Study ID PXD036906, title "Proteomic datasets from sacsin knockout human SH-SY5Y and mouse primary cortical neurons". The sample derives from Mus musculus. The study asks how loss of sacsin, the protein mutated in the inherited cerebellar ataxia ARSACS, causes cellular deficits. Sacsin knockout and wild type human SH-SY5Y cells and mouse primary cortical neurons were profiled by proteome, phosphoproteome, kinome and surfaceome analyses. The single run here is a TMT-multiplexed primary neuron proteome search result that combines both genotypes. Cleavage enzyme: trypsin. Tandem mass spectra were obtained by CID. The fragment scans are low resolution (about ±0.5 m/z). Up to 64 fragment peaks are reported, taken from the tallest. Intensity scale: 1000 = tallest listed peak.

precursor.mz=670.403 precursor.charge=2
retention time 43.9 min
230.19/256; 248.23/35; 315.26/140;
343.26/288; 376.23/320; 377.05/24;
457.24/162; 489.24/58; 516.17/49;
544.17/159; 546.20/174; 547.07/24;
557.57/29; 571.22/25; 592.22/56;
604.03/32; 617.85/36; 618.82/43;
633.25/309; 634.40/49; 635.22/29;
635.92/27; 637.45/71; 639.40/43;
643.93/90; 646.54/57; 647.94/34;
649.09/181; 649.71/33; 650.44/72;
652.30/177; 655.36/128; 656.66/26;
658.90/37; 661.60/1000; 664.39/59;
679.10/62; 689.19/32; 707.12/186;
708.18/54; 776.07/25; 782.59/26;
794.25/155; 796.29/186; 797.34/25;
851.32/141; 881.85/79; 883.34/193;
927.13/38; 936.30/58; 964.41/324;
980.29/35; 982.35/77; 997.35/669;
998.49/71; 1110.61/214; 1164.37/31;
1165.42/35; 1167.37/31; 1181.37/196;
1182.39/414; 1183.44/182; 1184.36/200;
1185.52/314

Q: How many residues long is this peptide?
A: A total of 8 residues.

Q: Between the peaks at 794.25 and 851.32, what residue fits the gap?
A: Delta = 57.07; match: glycine (G) (residue mass 57.02).

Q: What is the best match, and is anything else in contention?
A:
1. [TMT6plex]-INSYSGIK[TMT6plex], near certain, 99%

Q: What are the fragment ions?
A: b1 at 343.26 | y1 at 376.23 | y1 13C at 377.05 | b2 at 457.24 | y2 at 489.24 | a3 at 516.17 | b3 at 544.17 | y3 at 546.20 | y3 13C at 547.07 | y4 at 633.25 | y4 13C at 634.40 | parent-H2O++ at 661.60 | b4-H2O at 689.19 | b4 at 707.12 | b4 13C at 708.18 | b5 at 794.25 | y5 at 796.29 | y5 13C at 797.34 | b6 at 851.32 | y6 at 883.34 | b7 at 964.41 | y7-NH3 at 980.29 | y7 at 997.35 | y7 13C at 998.49